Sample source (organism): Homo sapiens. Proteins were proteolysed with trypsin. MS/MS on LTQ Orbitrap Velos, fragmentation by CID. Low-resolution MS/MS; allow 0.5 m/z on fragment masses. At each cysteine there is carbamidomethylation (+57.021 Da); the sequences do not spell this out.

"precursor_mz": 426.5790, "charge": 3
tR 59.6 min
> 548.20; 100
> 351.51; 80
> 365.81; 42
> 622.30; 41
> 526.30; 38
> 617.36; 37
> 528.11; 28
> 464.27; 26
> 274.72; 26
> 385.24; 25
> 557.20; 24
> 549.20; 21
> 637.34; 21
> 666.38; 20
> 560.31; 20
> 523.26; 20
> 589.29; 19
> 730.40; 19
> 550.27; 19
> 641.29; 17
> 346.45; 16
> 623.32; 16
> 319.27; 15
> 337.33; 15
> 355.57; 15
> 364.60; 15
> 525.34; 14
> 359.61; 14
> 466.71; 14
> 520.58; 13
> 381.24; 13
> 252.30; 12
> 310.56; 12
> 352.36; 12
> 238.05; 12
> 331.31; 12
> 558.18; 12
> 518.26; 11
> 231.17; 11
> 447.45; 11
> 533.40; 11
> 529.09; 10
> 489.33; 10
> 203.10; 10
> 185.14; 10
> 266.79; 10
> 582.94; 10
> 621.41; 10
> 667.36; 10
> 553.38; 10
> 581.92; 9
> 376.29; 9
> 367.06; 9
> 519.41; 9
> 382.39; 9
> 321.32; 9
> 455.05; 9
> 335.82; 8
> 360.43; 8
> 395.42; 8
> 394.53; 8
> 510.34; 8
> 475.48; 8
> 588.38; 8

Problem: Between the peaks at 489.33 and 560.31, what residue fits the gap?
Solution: The gap comes to 70.98. The residue that fits is alanine (A), residue mass 71.04.

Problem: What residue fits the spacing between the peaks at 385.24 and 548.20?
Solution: It works out to 162.96, which fits tyrosine (Y) (residue mass 163.06).

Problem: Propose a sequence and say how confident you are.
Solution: NR[Label:13C(6)]VLAGLYM[Oxidation]GR[Label:13C(6)], secure, 99%

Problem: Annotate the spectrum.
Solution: 238.05 y2, 385.24 y3, 548.20 y4, 331.31 y5^2+, 359.61 y6^2+, 395.42 y7^2+, 376.29 b3, 489.33 b4, 560.31 b5, 617.36 b6, 730.40 b7, 365.81 b7^2+, 447.45 b8^2+

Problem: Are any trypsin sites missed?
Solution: Missed cleavages: none.